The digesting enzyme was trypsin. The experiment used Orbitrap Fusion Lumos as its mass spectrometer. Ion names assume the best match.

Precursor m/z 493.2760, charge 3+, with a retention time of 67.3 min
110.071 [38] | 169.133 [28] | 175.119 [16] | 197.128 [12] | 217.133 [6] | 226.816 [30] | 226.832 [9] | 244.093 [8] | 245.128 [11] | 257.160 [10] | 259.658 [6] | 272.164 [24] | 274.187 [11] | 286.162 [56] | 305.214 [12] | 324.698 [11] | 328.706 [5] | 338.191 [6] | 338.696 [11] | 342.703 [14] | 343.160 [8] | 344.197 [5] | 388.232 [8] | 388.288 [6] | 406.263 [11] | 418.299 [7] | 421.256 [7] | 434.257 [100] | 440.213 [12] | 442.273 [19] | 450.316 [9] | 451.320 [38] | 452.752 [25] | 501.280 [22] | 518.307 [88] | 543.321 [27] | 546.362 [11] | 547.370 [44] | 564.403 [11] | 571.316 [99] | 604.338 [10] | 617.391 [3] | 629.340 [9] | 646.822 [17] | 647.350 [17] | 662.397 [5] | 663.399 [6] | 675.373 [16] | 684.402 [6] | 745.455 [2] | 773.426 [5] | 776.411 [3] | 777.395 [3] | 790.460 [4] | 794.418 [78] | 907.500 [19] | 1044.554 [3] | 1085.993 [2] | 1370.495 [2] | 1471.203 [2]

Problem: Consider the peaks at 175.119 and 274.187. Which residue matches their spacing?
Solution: The gap comes to 99.068. The residue that fits is valine (V), residue mass 99.068.

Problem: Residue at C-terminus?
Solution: R = arginine.

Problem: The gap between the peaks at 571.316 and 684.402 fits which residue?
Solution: Between the peaks lies a gap of 113.086, matching leucine or isoleucine (L/I), for which the residue mass is 113.084.

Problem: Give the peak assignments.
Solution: 175.119 is y1 +R; 274.187 is y2 +V; 421.256 is y3 +F; 518.307 is y4 +P; 259.658 is y4^2+; 647.350 is y5 +E; 794.418 is y6 +F; 907.500 is y7 +I; 1044.554 is y8 +H; 434.257 is b1 +[+304.2071]-E; 571.316 is b2 +H; 286.162 is b2^2+; 684.402 is b3 +I; 342.703 is b3^2+; 257.160 is y2-NH3; 501.280 is y4-NH3; 629.340 is y5-H2O; 776.411 is y6-H2O; 777.395 is y6-NH3; 406.263 is a1; 543.321 is a2; 217.133 is internal PF-CO; 245.128 is internal PF; 344.197 is internal PFV; 110.071 is imm(H); 305.214 is cleaved tag

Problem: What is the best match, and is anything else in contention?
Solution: [+304.2071]-EHIFEPFVR
Reliability: 99%

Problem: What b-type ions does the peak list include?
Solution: b1, b2 and b3.

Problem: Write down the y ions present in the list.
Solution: y1, y2, y3, y4, y5, y6, y7 and y8.